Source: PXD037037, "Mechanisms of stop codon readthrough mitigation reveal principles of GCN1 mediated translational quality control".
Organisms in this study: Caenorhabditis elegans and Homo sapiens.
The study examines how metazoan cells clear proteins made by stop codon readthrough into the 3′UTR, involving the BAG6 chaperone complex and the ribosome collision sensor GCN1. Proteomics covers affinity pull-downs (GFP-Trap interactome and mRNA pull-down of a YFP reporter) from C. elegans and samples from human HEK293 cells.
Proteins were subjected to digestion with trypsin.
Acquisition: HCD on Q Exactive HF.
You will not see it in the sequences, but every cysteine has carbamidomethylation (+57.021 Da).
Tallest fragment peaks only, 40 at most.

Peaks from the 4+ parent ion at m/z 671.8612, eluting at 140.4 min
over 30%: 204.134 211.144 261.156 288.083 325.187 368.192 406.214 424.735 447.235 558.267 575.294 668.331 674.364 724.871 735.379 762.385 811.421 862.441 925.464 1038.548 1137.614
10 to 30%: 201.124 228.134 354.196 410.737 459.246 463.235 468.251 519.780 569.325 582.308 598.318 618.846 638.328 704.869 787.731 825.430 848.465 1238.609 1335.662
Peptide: IPLNSVSHLSIDGDVVLNHVQWGGK
Confidence in the match: confident, 99%
Molecular formula: C120H190N34O36
Theoretical neutral mass: 2683.4082 Da
Matched intensity: 76%
Protein match: 32 kDa beta-galactoside-binding lectin lec-3 (lec-3, Q09581)
Position in protein: 120-144
Neutral mass: 2683.416 Da
Ion assignments: 201.124 int(LS) | 204.134 y2 | 211.144 b2 | 228.134 int(LN) | 261.156 y3 | 288.083 int(DGD) | 325.187 int(PLN) | 406.214 y7 2+ | 424.735 b8 2+ | 447.235 y4 | 463.235 y8 2+ | 519.780 y9 2+ | 558.267 y5-NH3 | 575.294 y5 | 598.318 int(PLNSVS) | 618.846 y11 2+ | 674.364 y6 | 704.869 y13 2+ | 724.871 b14 2+ | 762.385 y14 2+ | 787.731 y22 3+ | 811.421 y7 | 825.430 y23 3+ | 848.465 b8 | 862.441 y16 2+ | 925.464 y8 | 1038.548 y9 | 1137.614 y10